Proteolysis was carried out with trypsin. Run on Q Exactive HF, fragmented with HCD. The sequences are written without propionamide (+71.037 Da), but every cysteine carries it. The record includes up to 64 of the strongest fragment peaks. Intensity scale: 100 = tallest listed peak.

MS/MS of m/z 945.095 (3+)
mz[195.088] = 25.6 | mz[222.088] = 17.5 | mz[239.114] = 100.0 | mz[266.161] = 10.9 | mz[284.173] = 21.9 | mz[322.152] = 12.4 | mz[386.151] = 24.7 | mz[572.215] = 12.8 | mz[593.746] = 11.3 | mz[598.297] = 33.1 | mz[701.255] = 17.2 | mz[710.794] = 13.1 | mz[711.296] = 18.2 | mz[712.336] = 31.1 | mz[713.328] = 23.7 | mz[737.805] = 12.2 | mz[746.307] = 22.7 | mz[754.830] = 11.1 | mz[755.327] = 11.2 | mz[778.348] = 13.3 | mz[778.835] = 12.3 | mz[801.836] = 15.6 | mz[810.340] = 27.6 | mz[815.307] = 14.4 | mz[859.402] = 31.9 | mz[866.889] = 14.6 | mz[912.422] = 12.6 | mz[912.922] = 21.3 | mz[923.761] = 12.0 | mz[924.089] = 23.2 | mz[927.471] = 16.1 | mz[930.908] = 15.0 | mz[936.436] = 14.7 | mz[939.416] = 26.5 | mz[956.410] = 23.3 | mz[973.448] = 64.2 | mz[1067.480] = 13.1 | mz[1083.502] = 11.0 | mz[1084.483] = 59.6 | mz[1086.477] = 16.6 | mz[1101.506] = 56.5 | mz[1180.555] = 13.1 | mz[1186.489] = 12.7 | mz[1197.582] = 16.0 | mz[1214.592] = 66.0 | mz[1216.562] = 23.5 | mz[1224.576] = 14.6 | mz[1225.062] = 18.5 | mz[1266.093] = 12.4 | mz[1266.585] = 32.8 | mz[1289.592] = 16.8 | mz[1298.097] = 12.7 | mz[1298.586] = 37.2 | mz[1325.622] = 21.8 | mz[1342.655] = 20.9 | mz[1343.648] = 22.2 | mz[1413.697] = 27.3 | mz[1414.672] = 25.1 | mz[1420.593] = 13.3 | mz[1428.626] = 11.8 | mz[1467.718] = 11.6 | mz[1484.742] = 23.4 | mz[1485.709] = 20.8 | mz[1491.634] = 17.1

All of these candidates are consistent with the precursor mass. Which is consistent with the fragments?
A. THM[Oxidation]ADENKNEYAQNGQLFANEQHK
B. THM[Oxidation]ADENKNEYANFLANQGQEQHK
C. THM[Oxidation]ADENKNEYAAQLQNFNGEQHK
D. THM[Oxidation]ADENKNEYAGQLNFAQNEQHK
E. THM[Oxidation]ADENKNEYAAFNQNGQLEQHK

C. Matching b and y ions: 14 for A, 14 for B, 26 for C, 14 for D and 18 for E.

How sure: very high
Labelled peaks:
mz,ion
239.114,b2
1214.592,y10
973.448,y8
1084.483,y9-17
1101.506,y9
598.297,y5
1266.585,y22-64(2+) iso1
859.402,y7
712.336,y6
810.340,b14(2+)
1413.697,y12
939.416,precursor-17(3+)
386.151,b3
1484.742,y13
956.410,y8-17
924.089,precursor-64(3+) iso1
746.307,b13(2+)
1343.648,y11 iso1
284.173,y2
1325.622,y11-17
1342.655,y11
711.296,b12(2+) iso1
701.255,b6
1491.634,b13
1289.592,y22-17(2+)
1197.582,y10-17
801.836,b14-17(2+)
930.908,b16(2+)
866.889,b15(2+)
1224.576,y21(2+)
815.307,b7
1420.593,b12
710.794,b12(2+)
572.215,b5
1298.097,y22(2+)
1186.489,b10
322.152,b3-64
1266.093,y22-64(2+)
737.805,b13-17(2+)
923.761,precursor-64(3+)
1467.718,y13-17
593.746,b10(2+)
1083.502,y9-18
266.161,y2-18